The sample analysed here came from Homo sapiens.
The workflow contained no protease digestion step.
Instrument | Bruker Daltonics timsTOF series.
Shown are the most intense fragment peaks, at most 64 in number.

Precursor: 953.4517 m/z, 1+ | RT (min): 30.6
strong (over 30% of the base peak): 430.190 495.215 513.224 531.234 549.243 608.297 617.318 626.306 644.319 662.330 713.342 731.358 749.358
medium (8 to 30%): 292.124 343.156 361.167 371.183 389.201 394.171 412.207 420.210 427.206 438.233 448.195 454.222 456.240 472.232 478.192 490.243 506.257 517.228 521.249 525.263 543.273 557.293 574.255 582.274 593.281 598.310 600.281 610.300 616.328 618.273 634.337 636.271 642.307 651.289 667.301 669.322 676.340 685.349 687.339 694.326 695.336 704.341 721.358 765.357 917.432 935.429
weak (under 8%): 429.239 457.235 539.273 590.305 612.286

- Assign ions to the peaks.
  [(292.12, "y2 +SW"), (506.26, "y4 +TL"), (593.28, "y5 +S"), (694.33, "y6 +T"), (765.36, "y7 +A"), (361.17, "b4"), (448.20, "b5 +S"), (549.24, "b6 +T"), (662.33, "b7 +L"), (749.36, "b8 +S"), (343.16, "b4-18"), (430.19, "b5-18"), (531.23, "b6-18"), (644.32, "b7-18"), (731.36, "b8-18"), (521.25, "a6"), (634.34, "a7"), (721.36, "a8"), (935.43, "precursor-18"), (389.20, "internal STLS")]

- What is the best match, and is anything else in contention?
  {"STATSTLSW": "high"}

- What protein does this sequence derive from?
  Neurobeachin (NBEA, Q8NFP9), residues 2380 to 2388.

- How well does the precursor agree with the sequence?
  Taking 953.4575 as the calculated m/z, the error equals -6.0 ppm.

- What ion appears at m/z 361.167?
  It is b4 at m/z 361.167: the first 4 residues (STAT), charge 1+.

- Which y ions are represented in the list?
  y2, y4, y5, y6 and y7.